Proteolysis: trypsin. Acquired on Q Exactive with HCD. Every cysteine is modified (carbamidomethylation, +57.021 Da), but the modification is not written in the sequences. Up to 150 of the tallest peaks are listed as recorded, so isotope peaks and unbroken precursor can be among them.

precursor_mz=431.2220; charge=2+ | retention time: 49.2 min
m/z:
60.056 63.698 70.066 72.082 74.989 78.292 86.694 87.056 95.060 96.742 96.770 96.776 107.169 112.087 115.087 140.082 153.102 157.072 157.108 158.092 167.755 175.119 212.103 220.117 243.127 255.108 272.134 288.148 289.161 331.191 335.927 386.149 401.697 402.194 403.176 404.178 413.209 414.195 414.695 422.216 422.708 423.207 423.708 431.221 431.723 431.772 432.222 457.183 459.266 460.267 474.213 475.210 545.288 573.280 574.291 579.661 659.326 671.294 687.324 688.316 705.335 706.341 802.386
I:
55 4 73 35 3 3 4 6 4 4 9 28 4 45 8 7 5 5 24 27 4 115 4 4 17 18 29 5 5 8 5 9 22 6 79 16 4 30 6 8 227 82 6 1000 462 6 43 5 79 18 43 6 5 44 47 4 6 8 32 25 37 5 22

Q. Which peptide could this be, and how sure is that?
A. RMDAVNR
Est. probability: 99%

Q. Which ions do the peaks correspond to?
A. 72.082 immonium V, 87.056 immonium N, 112.087 immonium R-NH3, 157.108 y1-H2O, 158.092 y1-NH3, 175.119 y1, 272.134 y2-NH3, 288.148 b2, 289.161 y2, 386.149 b3-NH3, 403.176 b3, 404.178 b3 isotope, 422.216 p-H2O++, 422.708 p-NH3++, 423.207 p-NH3++ isotope, 423.708 p-NH3++ 2nd isotope, 431.221 p++, 431.723 p++ isotope, 432.222 p++ 2nd isotope, 457.183 b4-NH3, 459.266 y4, 460.267 y4 isotope, 474.213 b4, 545.288 a5, 573.280 b5, 574.291 y5, 659.326 a6, 687.324 b6, 705.335 y6, 706.341 y6 isotope

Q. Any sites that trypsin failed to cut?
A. After R1; 1 in total.

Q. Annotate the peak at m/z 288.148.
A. The peak at m/z 288.148 is the ion b2, which here means the first 2 residues (RM), charge 1+.

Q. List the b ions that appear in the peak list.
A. b2, b3, b4, b5 and b6.

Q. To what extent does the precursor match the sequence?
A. Expected m/z 431.2216; deviation +0.9 ppm.